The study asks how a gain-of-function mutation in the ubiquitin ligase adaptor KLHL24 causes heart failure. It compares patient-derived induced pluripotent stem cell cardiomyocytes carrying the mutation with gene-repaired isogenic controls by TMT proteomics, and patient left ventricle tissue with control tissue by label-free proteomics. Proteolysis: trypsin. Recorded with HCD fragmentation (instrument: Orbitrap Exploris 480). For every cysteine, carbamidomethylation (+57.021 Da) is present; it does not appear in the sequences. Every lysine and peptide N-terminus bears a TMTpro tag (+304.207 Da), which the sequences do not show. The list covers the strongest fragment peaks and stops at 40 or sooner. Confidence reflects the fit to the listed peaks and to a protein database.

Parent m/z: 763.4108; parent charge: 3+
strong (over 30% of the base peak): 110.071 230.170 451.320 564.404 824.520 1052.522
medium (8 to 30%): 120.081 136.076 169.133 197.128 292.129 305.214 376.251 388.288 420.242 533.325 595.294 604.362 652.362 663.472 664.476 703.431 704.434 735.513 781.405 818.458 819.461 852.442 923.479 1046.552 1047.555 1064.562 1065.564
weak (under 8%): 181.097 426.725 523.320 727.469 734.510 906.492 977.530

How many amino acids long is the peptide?
Length: 14 residues.

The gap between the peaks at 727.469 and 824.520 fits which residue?
Measured gap 97.051 versus residue mass 97.053: a match to proline (P).

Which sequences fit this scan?
AFEEAAEHFQPYIK, probability 99%

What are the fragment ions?
451.320 y1, 564.404 y2, 727.469 y3, 824.520 y4, 376.251 b1, 523.320 b2, 652.362 b3, 781.405 b4, 852.442 b5, 923.479 b6, 1052.522 b7, 595.294 b8^2, 110.071 immonium H, 120.081 immonium F, 136.076 immonium Y, 305.214 intact tag
Likely interfering peptide: DLAVDSASPVYQAVIK, 3+, precursor 762.11. Ions: 533.325 b2, 604.362 b3, 663.472 y3, 703.431 b4, 734.510 y4, 818.458 b5